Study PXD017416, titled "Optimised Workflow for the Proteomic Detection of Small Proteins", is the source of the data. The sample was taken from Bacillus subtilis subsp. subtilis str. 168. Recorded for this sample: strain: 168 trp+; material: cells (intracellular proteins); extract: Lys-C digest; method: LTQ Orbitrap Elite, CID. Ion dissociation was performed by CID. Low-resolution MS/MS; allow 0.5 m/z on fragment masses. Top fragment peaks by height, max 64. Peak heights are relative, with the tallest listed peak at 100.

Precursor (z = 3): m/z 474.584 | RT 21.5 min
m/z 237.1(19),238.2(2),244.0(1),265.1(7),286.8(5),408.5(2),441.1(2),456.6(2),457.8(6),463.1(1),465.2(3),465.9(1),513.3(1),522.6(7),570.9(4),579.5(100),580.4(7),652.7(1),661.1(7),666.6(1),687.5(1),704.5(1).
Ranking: {"TYNEVQDVRIGK": "99%"}
Mods: none; Theoretical neutral mass: 1420.7310 Da; Source protein: Phosphoribosylformylglycinamidine synthase subunit PurS (purS, P12049); Residues: 30-41; Protein's organism: Bacillus subtilis; Measured neutral mass: 1420.730 Da
Peaks accounted for: a(2) or y(4)^2+ 237.1, b(2) 265.1, y(5)^2+ 286.8, y(8)^2+ 457.8, y(9)^2+ 522.6, y(10)^2+ 579.5, y(11)^2+ 661.1